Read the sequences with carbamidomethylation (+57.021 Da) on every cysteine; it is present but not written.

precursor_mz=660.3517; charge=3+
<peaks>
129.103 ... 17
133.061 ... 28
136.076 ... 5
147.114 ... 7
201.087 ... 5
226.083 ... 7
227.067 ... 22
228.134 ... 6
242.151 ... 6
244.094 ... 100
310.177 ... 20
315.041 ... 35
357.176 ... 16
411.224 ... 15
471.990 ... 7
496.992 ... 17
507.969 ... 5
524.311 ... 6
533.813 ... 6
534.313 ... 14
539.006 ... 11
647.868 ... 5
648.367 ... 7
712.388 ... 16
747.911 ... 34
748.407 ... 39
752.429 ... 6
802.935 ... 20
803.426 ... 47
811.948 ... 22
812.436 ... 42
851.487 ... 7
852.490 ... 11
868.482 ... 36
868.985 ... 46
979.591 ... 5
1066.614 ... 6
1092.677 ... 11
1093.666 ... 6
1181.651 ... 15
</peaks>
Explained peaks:
129.10  y1-18
136.08  Imm-Y
147.11  y1
201.09  internal AE
226.08  b2-18
227.07  b2-17
242.15  internal QI
244.09  b2
310.18  y2
357.18  b3
411.22  y3
524.31  y4
533.81  y9^2+
647.87  y11^2+
648.37  y11^2+ M+1
712.39  y12^2+
747.91  y13^2+
748.41  y13^2+ M+1
752.43  y6
802.94  y14-18^2+
803.43  y14-17^2+
811.95  y14^2+
851.49  y7
868.48  y15^2+
868.99  y15^2+ M+1
979.59  y8
1066.61  y9
1181.65  y10
Peptide candidates:
* DQIQAELDSKVEVLTYK (secure, 99%)
Modified residues: none | Chemical formula: C87H143N21O31 | Calculated monoisotopic mass: 1978.0259 Da | Error: +3.7 ppm | Intensity explained: 74% | Cleavages seen: 14 of 16 | From protein: Sorting nexin-7 (SNX7, Q9UNH6) | Position in protein: 289-305 | Measured neutral mass: 1978.033 Da

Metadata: Sample origin: Homo sapiens. Cleavage enzyme: trypsin. The technique used to fragment the peptides was HCD.